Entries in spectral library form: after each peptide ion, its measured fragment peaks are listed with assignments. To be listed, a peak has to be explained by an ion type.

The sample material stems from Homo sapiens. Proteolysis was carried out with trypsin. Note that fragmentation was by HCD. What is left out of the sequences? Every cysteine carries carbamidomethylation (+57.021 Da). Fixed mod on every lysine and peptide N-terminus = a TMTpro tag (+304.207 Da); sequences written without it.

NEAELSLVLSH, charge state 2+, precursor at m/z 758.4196
(110.071,45) Imm-H
(156.077,100) y1
(183.112,8) int. LS-H2O
(201.123,6) int. LS
(225.098,18) y2-H2O
(243.109,58) y2
(356.193,17) y3
(548.301,16) b2
(619.335,27) b3
(720.385,7) a4
(748.379,72) b4
(861.460,27) b5
(930.487,41) b6-H2O
(948.496,41) b6
(1043.570,15) b7-H2O
(1061.584,23) b7
(1160.650,14) b8
P(correct): 99%

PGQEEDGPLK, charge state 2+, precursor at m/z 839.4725
(305.215,29) intact tag
(451.321,43) y1
(459.291,11) b2
(559.351,9) a3
(564.406,3) y2
(587.348,22) b3
(661.458,21) y3
(688.397,8) a4
(716.390,23) b4
(718.479,100) y4
(817.433,6) a5
(830.465,5) p-H2O 2+
(833.506,18) y5
(845.432,21) b5
(944.542,3) y6-H2O
(960.460,71) b6
(962.549,13) y6
(1017.481,20) b7
(1091.589,10) y7
(1114.532,4) b8
(1199.624,9) a9
(1227.615,12) b9
(1276.663,5) y9
P(correct): 99%

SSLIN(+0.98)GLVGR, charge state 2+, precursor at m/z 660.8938
(112.087,4) Imm-R-NH3
(158.092,5) y1-NH3
(175.119,15) y1
(215.114,6) y2-NH3
(232.140,5) y2
(286.139,3) int. IN(+0.98)G
(305.216,4) intact tag
(314.182,4) y3-NH3
(331.208,3) y3
(364.254,2) a1
(392.249,5) b1
(399.223,2) int. LIN(+0.98)G
(461.270,2) b2-H2O
(479.280,5) b2
(484.288,2) y5-NH3
(501.313,100) y5
(564.365,2) a3
(592.363,11) b3
(599.315,2) y6-NH3
(616.339,4) y6
(651.890,2) p-H2O 2+
(705.446,5) b4
(729.425,3) y7
(820.474,16) b5
(842.503,3) y8
(877.495,15) b6
(929.537,5) y9
(962.586,3) a7
(990.579,8) b7
P(correct): 99%

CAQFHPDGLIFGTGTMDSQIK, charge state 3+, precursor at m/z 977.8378
(110.071,97) Imm-H
(120.080,24) Imm-F
(213.086,11) int. PD
(270.108,30) int. PDG
(305.214,17) intact tag
(383.191,32) int. PDGL
(451.320,100) y1
(465.246,21) b1
(474.739,35) b5 2+
(496.275,9) int. PDGLI
(536.280,14) b2
(564.404,42) y2
(580.777,16) b7 2+
(609.288,42) b8 2+
(636.345,8) a3
(664.341,69) b3
(665.829,43) b9 2+
(692.462,12) y3
(722.371,15) b10 2+
(779.496,34) y4
(783.414,22) a4
(811.408,83) b4
(894.518,20) y5
(920.471,32) a5
(945.463,7) b15-NH3 2+
(948.466,61) b5
(949.471,61) b5 iso1
(953.973,8) b15 2+
(1025.561,8) y6
(1183.621,14) y8
(1184.629,14) y8 iso1
(1341.697,14) y10
(1342.697,18) y10 iso1
(1488.759,7) y11
P(correct): 99%